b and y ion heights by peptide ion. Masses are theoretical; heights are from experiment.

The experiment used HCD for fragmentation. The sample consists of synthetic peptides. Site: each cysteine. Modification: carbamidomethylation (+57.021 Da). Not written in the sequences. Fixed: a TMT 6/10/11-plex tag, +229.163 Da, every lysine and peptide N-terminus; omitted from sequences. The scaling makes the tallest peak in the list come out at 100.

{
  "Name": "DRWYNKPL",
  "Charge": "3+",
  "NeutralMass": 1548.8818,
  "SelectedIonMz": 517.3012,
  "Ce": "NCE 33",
  "peaks": [[132.1019, 1, "y1+"], [229.1547, 100, "y2+"], [251.1528, 27, "b2++"], [293.7099, 1, "y3++"], [344.1924, 6, "b3++"], [345.1971, 15, "b1+"], [425.7241, 5, "b4++"], [432.2631, 37, "y5++"], [482.7455, 19, "b5++"], [501.2982, 7, "b2+"], [586.4125, 13, "y3+"], [603.3533, 16, "y7++"], [661.3745, 20, "b6++"], [687.3776, 2, "b3+"], [700.4555, 10, "y4+"], [850.4409, 1, "b4+"], [863.5188, 5, "y5+"], [964.4838, 4, "b5+"], [1049.5981, 4, "y6+"]]
}

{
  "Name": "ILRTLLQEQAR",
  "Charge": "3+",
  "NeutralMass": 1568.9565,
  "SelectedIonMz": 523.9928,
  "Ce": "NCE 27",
  "peaks": [[175.1190, 100, "y1+"], [306.7234, 57, "b3++"], [343.2543, 29, "b1+"], [374.2146, 71, "y3+"], [413.7892, 14, "b5++"], [456.3383, 14, "b2+"], [470.3313, 29, "b6++"], [503.2572, 43, "y4+"], [534.3605, 43, "b7++"], [598.8818, 86, "b8++"], [631.3158, 71, "y5+"], [662.9111, 71, "b9++"], [698.4297, 57, "b10++"], [744.3999, 29, "y6+"], [958.5316, 14, "y8+"]]
}

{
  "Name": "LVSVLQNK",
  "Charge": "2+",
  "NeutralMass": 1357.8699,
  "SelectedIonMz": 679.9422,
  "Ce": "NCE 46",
  "peaks": [[343.2543, 100, "b1+"], [376.2757, 26, "y1+"], [442.3227, 53, "b2+"], [490.3187, 24, "y2+"], [529.3547, 81, "b3+"], [618.3773, 17, "y3+"], [628.4232, 29, "b4+"], [731.4613, 13, "y4+"], [741.5072, 12, "b5+"], [830.5297, 3, "y5+"], [869.5658, 3, "b6+"], [917.5618, 5, "y6+"], [1016.6302, 2, "y7+"]]
}